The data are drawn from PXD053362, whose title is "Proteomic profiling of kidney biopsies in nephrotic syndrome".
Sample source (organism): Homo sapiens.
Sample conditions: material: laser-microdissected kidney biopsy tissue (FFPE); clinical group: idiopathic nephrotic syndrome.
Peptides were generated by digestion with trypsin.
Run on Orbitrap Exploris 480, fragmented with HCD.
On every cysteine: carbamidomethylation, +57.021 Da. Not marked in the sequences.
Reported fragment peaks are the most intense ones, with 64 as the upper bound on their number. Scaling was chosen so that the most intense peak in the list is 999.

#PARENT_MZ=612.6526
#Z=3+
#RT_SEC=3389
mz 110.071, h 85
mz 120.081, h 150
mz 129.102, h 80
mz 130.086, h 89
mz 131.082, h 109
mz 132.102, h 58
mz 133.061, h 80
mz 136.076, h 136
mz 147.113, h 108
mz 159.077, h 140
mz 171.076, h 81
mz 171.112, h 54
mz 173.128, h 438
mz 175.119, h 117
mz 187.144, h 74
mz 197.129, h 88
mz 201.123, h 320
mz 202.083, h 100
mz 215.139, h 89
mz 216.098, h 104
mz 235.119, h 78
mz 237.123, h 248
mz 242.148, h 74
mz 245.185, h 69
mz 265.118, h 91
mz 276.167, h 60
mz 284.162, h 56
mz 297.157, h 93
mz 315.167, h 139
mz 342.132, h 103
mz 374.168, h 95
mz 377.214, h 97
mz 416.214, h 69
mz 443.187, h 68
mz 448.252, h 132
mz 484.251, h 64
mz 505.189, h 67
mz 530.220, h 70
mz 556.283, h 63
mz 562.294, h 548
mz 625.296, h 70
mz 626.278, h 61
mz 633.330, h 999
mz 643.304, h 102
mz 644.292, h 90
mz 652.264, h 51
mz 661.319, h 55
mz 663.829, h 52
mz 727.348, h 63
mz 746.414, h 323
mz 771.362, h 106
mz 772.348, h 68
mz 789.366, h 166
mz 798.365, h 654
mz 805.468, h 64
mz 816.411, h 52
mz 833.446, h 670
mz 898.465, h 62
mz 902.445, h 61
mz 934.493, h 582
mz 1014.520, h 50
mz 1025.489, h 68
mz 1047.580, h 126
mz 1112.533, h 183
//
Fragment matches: 131.08 = a2; 159.08 = b2; 173.13 = internal-SL-CO; 175.12 = y1; 187.14 = internal-IT-CO; 197.13 = internal-IT-H2O; 201.12 = internal-SL; 202.08 = internal-SN; 215.14 = internal-IT; 216.10 = internal-NT; 242.15 = internal-LQ; 276.17 = y2; 374.17 = b4; 377.21 = y3; 416.21 = internal-SSLQ; 443.19 = b5-H2O; 448.25 = y4; 530.22 = b6-H2O; 562.29 = y5; 633.33 = y6; 643.30 = b7-H2O; 644.29 = b7-NH3; 661.32 = b7; 746.41 = y7; 771.36 = b8-H2O; 772.35 = b8-NH3; 789.37 = b8; 816.41 = y8-NH3; 833.45 = y8; 934.49 = y9; 1047.58 = y10
Best candidate: ASNTSSLQITSIANATTR
Confidence: 0.99
PTMs: none | Chemical formula: C74H130N24O30 | Error: -1.4 ppm | Share of listed intensity explained: 64% | Observed mass: 1834.936 Da | Peptide ends: one end was not made by the enzyme | Order not shown by the fragments: A1-S2, N3-T4, S5-L7